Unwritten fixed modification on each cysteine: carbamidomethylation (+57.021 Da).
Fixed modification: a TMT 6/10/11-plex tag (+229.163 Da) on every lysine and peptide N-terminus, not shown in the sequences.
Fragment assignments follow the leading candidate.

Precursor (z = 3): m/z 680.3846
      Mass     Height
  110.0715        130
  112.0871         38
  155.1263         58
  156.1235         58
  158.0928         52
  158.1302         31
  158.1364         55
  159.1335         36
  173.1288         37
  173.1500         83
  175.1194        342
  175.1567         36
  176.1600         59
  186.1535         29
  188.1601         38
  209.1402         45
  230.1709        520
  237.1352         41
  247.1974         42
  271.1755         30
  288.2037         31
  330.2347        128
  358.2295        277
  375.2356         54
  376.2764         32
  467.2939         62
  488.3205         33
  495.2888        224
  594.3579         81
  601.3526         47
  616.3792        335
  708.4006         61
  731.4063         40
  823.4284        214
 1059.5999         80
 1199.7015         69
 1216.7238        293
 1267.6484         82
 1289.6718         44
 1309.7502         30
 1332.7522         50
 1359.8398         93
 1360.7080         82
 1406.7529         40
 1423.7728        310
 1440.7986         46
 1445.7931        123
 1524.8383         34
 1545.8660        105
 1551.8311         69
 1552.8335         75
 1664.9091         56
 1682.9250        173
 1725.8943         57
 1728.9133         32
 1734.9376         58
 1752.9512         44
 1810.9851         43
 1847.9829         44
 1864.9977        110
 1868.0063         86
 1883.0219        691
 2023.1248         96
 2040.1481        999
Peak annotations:
110.07 → H immonium
112.09 → R-NH3 immonium
158.09 → y1-NH3
175.12 → y1
209.14 → int HV-CO
230.17 → intact tag
237.14 → int HV
271.18 → y2-NH3
288.20 → y2
330.23 → a1
358.23 → b1
375.24 → y3
467.29 → a2
488.32 → y4
495.29 → b2
594.36 → b3
601.35 → int DQK
616.38 → y5
708.40 → b4
731.41 → y6
823.43 → b5
1199.70 → y8-NH3
1216.72 → y8
1406.75 → b8-NH3
1423.77 → b8
1445.79 → y10
1551.83 → b9
1552.83 → b9 isotope
1664.91 → b10
Suggested sequence: QHVNDQKDQLSLR
Probability: 99%
Lower-ranked matches: none close
Mods: only the fixed ones | Calculated monoisotopic mass: 2038.1325 Da | Error: -0.3 ppm | Intensity explained: 51% | Protein's organism: Homo sapiens | Precursor neutral mass: 2038.132 Da | Residues the ladder does not order: Q6-K7

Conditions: Species sampled: Homo sapiens. Sample conditions: strain: iPSC line with NKX2-1 GFP and SFTPC tdTomato reporters; material: iPSC-derived alveolar epithelial type 2 cells; genotype: doxycycline-inducible KRAS G12D in AAVS1; extract: whole proteome; tmt mix: doxycycline vs vehicle. The proteins had been digested by trypsin. The peptides were measured on Q Exactive HF-X. The peak lists were processed by MaxQuant, which moves fragments of known charge to their 1+ m/z.